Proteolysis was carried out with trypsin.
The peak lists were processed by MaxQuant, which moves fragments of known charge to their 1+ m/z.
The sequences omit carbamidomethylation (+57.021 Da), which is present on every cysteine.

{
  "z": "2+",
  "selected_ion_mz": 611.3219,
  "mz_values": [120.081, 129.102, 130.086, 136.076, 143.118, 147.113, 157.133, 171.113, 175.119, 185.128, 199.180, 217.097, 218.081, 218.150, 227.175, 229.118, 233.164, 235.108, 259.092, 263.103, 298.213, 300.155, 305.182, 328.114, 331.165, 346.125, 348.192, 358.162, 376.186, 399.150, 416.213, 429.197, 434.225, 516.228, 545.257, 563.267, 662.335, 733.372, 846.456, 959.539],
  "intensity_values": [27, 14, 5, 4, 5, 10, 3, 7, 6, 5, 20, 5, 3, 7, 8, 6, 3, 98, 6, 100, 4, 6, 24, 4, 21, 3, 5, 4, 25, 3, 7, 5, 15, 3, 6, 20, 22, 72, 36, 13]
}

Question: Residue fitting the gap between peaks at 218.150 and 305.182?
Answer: Delta = 87.032; match: serine (S) (residue mass 87.032).

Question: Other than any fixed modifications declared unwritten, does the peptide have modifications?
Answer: Yes. To report: deamidation on N1.

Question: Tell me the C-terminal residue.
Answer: Lysine (K).

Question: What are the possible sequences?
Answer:
  N[Deamidated]FLIAVEESAK 98%

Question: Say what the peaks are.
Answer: immonium F 120.081, y(1)-H2O 129.102, y(1)-NH3 130.086, internal AV-CO 143.118, y(1) 147.113, internal IA-CO 157.133, internal AV 171.113, internal IA 185.128, internal LI-CO 199.180, y(2) 218.150, internal LI 227.175, internal VE 229.118, a(2) 235.108, internal EE 259.092, b(2) 263.103, internal LIA 298.213, internal AVE 300.155, y(3) 305.182, internal EES-H2O 328.114, internal EES 346.125, a(3) 348.192, internal VEE 358.162, b(3) 376.186, y(4)-H2O 416.213, internal AVEE 429.197, y(4) 434.225, y(5)-H2O 545.257, y(5) 563.267, y(6) 662.335, y(7) 733.372, y(8) 846.456, y(9) 959.539

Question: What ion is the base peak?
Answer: At m/z 263.103 the ion is b(2), which denotes the first 2 residues (NF), charge 1+.

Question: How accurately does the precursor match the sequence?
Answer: We calculate m/z 611.3217, so the error is +0.3 ppm.

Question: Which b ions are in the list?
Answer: b2 and b3.